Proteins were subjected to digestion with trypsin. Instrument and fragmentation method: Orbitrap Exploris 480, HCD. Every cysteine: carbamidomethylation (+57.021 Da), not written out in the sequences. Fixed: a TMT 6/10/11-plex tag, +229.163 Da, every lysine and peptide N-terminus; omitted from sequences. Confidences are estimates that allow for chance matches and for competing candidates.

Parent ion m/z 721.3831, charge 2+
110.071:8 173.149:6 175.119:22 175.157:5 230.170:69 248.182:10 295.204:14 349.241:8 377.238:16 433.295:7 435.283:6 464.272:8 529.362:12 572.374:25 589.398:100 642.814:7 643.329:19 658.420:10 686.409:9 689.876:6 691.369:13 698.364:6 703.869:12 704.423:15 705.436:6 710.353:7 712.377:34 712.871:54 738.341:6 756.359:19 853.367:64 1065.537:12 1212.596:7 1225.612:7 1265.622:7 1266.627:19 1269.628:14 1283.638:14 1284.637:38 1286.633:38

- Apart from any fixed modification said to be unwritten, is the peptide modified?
  Yes, it has deamidation on N5.

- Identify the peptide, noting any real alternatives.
  1. FSNCN(+0.98)GKR [98%]

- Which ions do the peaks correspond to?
  175.12 [y1] | 589.40 [y3] | 704.42 [y4] | 1065.54 [y7] | 377.24 [b1] | 464.27 [b2] | 738.34 [b4] | 853.37 [b5] | 572.37 [y3-NH3] | 686.41 [y4-H2O] | 349.24 [a1] | 710.35 [a4] | 712.38 [p-H2O^2] | 712.87 [p-NH3^2] | 230.17 [tag ion]

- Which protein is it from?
  Cadherin-2 (CDH2, P19022), residues 60 to 67.

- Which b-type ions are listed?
  b1, b2, b4 and b5.